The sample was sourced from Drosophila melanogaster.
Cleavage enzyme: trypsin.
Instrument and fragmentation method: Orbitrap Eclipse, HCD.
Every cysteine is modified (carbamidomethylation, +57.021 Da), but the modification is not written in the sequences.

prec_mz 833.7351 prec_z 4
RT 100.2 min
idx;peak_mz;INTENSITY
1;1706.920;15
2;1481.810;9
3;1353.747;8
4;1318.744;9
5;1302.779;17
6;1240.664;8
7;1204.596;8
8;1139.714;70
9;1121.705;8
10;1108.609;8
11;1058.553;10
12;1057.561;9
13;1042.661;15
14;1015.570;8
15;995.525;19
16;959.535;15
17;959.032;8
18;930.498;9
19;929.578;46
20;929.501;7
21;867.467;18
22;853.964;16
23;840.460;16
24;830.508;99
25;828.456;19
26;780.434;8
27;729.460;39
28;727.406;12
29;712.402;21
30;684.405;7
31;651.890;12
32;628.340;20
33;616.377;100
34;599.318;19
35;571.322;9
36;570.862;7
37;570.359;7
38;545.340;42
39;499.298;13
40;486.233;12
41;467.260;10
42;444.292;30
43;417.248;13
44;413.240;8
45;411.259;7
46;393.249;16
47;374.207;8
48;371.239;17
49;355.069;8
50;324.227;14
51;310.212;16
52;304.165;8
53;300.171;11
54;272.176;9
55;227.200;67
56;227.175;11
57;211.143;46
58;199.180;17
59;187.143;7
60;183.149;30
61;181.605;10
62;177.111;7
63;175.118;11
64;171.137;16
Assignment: LWADLLGASANKPQLQPLIYPLVTIATGVIR (0.99)
Modified residues: none
Elemental formula: C156H255N39O41
Theoretical neutral mass: 3330.9068 Da
Mass error: +1.4 ppm
Matched intensity: 68%
Peak labels: 175.118: y1; 183.149: PL-CO internal; 211.143: PL internal; 272.176: a2; 300.171: b2; 310.212: PLV internal; 324.227: PLI internal; 374.207: IYP internal; 411.259: PLVT internal; 413.240: ADLL internal; 444.292: y4; 467.260: PQLQ internal; 486.233: b4; 545.340: y5; 570.359: y11++; 570.862: y11++ M+1; 571.322: a5; 599.318: b5; 616.377: y6; 651.890: y12++; 684.405: a6; 712.402: b6; 729.460: y7; 830.508: y8; 840.460: b8; 853.964: b16++; 929.578: y9; 959.032: b18++; 959.535: b18++ M+1; 1015.570: b19++; 1042.661: y10; 1121.705: y11-H2O; 1139.714: y11; 1240.664: b12; 1302.779: y12; 1706.920: b16
Probable co-eluting peptide: IIGFVPTILQIVM[+15.9949]QTTVEQPVR (3+), giving 227.175: b2; 371.239: y3; 499.298: y4; 628.340: y5; 727.406: y6; 828.456: y7; 929.501: y8; 1057.561: y9; 1204.596: y10